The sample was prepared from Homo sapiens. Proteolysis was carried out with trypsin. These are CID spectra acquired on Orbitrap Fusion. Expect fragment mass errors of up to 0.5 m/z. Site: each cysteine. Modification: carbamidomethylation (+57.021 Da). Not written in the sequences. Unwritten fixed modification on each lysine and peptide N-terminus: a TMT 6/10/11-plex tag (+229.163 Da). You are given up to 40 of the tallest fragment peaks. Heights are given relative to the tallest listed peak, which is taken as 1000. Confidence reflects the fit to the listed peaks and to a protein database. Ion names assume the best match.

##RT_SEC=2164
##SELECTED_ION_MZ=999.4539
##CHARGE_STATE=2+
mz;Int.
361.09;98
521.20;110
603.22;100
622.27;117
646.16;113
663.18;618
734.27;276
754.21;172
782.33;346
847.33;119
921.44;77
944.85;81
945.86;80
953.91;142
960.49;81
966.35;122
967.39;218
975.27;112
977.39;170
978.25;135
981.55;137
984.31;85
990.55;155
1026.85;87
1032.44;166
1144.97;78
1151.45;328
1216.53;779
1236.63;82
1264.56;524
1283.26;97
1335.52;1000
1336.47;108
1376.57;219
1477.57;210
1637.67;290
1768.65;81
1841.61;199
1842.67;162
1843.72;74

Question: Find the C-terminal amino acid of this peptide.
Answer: Arginine, symbol R.

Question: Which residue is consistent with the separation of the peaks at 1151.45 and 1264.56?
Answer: Gap 113.11: leucine or isoleucine (L/I), residue mass 113.08.

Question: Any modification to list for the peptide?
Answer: The answer is no.

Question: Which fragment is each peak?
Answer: b10 at 1335.52, y12 at 1216.53, y6 at 663.18, b9 at 1264.56, b4 at 782.33, b8 at 1151.45, y15 at 1637.67, y7 at 734.27, y13 at 1376.57, y14 at 1477.57, a4 at 754.21, y10 at 1032.44, p-H2O^2 at 990.55, b6 at 966.35, y8 at 847.33, b3 at 622.27, y6-NH3 at 646.16, y9 at 975.27, b2 at 521.20, b10 iso1 at 1336.47, b1 at 361.09

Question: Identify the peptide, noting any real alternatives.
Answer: MCTCPSGQIAPSCGSR [probable]

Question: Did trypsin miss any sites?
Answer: None present.

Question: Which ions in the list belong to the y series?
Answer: y6, y7, y8, y9, y10, y12, y13, y14 and y15.

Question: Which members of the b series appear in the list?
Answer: b1, b2, b3, b4, b6, b8, b9 and b10.

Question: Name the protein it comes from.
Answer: Fibrillin-1 (FBN1, P35555), residues 99 to 114.